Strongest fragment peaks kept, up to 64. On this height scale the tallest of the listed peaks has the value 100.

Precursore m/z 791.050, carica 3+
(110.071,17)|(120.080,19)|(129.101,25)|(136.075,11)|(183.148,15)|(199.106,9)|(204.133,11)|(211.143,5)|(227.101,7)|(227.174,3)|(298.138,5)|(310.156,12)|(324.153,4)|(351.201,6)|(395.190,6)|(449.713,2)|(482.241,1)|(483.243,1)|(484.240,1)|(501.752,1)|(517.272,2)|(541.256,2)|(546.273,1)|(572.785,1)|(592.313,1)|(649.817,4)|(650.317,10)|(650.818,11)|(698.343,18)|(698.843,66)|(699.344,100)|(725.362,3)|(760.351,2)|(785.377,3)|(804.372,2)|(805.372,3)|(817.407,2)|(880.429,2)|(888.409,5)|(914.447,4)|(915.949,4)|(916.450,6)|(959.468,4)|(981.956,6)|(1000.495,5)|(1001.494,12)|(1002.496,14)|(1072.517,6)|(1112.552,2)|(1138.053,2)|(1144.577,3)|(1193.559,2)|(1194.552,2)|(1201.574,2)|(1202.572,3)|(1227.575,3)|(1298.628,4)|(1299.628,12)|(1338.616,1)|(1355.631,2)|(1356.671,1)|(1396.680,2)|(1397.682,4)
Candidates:
- VSLVSGAQMEAPQKEMFEFSR 90%
Calculated mass: 2370.1348 Da
Matched intensity: 11%
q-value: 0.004
Protein's organism: Homo sapiens
Assignments:
(110.071,17) ?|(120.080,19) immonium F|(129.101,25) ?|(136.075,11) ?|(183.148,15) ?|(199.106,9) ?|(204.133,11) ?|(211.143,5) ?|(227.101,7) ?|(227.174,3) ?|(298.138,5) ?|(310.156,12) ?|(324.153,4) ?|(351.201,6) ?|(395.190,6) ?|(449.713,2) ?|(482.241,1) ?|(483.243,1) ?|(484.240,1) ?|(501.752,1) ?|(517.272,2) ?|(541.256,2) ?|(546.273,1) ?|(572.785,1) ?|(592.313,1) ?|(649.817,4) y10^2|(650.317,10) ?|(650.818,11) ?|(698.343,18) ?|(698.843,66) ?|(699.344,100) ?|(725.362,3) ?|(760.351,2) ?|(785.377,3) p-NH3^3|(804.372,2) ?|(805.372,3) ?|(817.407,2) ?|(880.429,2) ?|(888.409,5) ?|(914.447,4) ?|(915.949,4) ?|(916.450,6) ?|(959.468,4) ?|(981.956,6) b18^2|(1000.495,5) ?|(1001.494,12) ?|(1002.496,14) b10|(1072.517,6) ?|(1112.552,2) ?|(1138.053,2) ?|(1144.577,3) ?|(1193.559,2) ?|(1194.552,2) ?|(1201.574,2) y9|(1202.572,3) y9 isotope|(1227.575,3) ?|(1298.628,4) b13|(1299.628,12) ?|(1338.616,1) ?|(1355.631,2) ?|(1356.671,1) ?|(1396.680,2) ?|(1397.682,4) ?

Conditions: Source species: Homo sapiens. Proteins were cut into peptides with trypsin. Precursor fragmentation: HCD.